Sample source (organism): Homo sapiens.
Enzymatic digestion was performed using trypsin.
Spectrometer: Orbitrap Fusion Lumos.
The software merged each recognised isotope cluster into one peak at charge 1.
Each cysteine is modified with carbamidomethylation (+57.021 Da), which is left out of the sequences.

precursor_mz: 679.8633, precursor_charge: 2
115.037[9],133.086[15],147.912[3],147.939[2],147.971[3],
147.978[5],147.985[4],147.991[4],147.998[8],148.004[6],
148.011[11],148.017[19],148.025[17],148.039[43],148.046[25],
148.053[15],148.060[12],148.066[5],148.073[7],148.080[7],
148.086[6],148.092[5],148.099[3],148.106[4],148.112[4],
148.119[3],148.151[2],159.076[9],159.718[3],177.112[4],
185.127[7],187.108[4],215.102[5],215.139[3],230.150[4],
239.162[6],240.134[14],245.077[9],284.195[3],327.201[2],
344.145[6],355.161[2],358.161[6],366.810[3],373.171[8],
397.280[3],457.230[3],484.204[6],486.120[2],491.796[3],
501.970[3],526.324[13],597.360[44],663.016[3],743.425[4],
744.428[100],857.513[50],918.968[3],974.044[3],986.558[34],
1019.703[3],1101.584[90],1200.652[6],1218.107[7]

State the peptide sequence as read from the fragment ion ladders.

Precursor m/z 679.8633, charge 2+, neutral mass 1357.712 Da.

y-ion series, C-terminus onward, starting at 19.018 (water plus a proton):
y1 185.127: +166.109 = R(+10.01)
y2 284.195: +99.068 = V
y3 397.280: +113.085 = L/I
y4 526.324: +129.044 = E
y5 597.360: +71.036 = A
y6 744.428: +147.068 = F
y7 857.513: +113.085 = L/I
y8 986.558: +129.045 = E
y9 1101.584: +115.026 = D
y10 1200.652: +99.068 = V
Going from the last y ion to the whole peptide (MH+): 158.07 = possibly A + S, or G + T

Series: b; read from: N-terminus; start: a proton (1.007):
b2 159.076: +158.069 = possibly A + S, or G + T
b4 373.171: +214.095 = possibly D + V

Together the steps give (158.069 Da)VDELFAELVR(+10), with each open stretch written as its mass. Leu and Ile weigh the same, so both are written L.

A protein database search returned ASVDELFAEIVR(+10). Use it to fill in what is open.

158.069 = AS (calculated 158.069)
Peptide mass: 1357.712 Da (calculated).

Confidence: very strong
What each peak is: {"y1 +R(+10)": 185.127, "y2 +V": 284.195, "y3 +I": 397.280, "y4 +E": 526.324, "y5 +A": 597.360, "y6 +F": 744.428, "y7 +L": 857.513, "y8 +E": 986.558, "y9 +D": 1101.584, "y10 +V": 1200.652, "b2 +AS": 159.076, "b4 +VD": 373.171, "b3-H2O": 240.134, "b4-H2O": 355.161, "b5-H2O": 484.204, "a3": 230.150, "internal SV": 187.108, "internal VD": 215.102, "internal DE": 245.077, "internal VDE": 344.145, "internal DEL": 358.161, "internal VDEL": 457.230}